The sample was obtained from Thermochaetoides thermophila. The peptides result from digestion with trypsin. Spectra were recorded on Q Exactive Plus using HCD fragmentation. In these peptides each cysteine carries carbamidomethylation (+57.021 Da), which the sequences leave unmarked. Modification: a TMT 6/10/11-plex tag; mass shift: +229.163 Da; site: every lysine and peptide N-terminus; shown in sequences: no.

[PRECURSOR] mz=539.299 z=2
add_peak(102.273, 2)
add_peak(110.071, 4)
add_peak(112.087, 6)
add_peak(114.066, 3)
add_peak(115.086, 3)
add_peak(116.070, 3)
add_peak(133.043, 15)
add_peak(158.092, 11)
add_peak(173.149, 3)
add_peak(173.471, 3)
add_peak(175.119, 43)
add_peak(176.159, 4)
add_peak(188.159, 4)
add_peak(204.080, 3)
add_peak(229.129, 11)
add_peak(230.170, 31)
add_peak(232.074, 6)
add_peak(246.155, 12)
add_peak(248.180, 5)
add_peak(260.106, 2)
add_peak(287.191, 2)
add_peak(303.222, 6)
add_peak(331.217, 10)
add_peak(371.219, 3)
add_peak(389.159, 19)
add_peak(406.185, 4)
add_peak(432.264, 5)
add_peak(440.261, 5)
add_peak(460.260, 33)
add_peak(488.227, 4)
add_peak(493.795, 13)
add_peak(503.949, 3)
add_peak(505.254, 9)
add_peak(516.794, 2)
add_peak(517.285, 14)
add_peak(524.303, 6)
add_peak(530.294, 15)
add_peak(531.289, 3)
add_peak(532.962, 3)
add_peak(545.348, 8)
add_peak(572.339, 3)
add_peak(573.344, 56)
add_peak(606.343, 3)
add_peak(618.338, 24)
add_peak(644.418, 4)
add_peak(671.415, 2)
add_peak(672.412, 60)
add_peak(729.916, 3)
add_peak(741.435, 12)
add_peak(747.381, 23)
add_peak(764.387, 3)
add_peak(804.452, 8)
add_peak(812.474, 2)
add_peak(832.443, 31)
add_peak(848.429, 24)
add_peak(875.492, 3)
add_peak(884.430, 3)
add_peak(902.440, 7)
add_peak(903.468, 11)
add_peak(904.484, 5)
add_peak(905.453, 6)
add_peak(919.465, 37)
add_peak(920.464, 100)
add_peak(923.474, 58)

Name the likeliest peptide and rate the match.
#1 TEIVCAR: high, 99%

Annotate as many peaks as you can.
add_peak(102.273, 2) unknown
add_peak(110.071, 4) unknown
add_peak(112.087, 6) imm R-NH3
add_peak(114.066, 3) unknown
add_peak(115.086, 3) unknown
add_peak(116.070, 3) unknown
add_peak(133.043, 15) imm C(cam)
add_peak(158.092, 11) y(1)-NH3
add_peak(173.149, 3) unknown
add_peak(173.471, 3) unknown
add_peak(175.119, 43) y(1)
add_peak(176.159, 4) unknown
add_peak(188.159, 4) unknown
add_peak(204.080, 3) CA-CO internal
add_peak(229.129, 11) y(2)-NH3
add_peak(230.170, 31) whole tag
add_peak(232.074, 6) CA internal
add_peak(246.155, 12) y(2)
add_peak(248.180, 5) unknown
add_peak(260.106, 2) VC internal
add_peak(287.191, 2) unknown
add_peak(303.222, 6) a(1)
add_peak(331.217, 10) b(1)
add_peak(371.219, 3) unknown
add_peak(389.159, 19) y(3)-NH3
add_peak(406.185, 4) y(3)
add_peak(432.264, 5) a(2)
add_peak(440.261, 5) unknown
add_peak(460.260, 33) b(2)
add_peak(488.227, 4) y(4)-NH3
add_peak(493.795, 13) unknown
add_peak(503.949, 3) unknown
add_peak(505.254, 9) y(4)
add_peak(516.794, 2) unknown
add_peak(517.285, 14) unknown
add_peak(524.303, 6) unknown
add_peak(530.294, 15) parent-H2O^2
add_peak(531.289, 3) unknown
add_peak(532.962, 3) unknown
add_peak(545.348, 8) a(3)
add_peak(572.339, 3) unknown
add_peak(573.344, 56) b(3)
add_peak(606.343, 3) unknown
add_peak(618.338, 24) y(5)
add_peak(644.418, 4) a(4)
add_peak(671.415, 2) unknown
add_peak(672.412, 60) b(4)
add_peak(729.916, 3) unknown
add_peak(741.435, 12) unknown
add_peak(747.381, 23) y(6)
add_peak(764.387, 3) unknown
add_peak(804.452, 8) a(5)
add_peak(812.474, 2) unknown
add_peak(832.443, 31) b(5)
add_peak(848.429, 24) unknown
add_peak(875.492, 3) unknown
add_peak(884.430, 3) unknown
add_peak(902.440, 7) unknown
add_peak(903.468, 11) unknown
add_peak(904.484, 5) unknown
add_peak(905.453, 6) unknown
add_peak(919.465, 37) unknown
add_peak(920.464, 100) unknown
add_peak(923.474, 58) unknown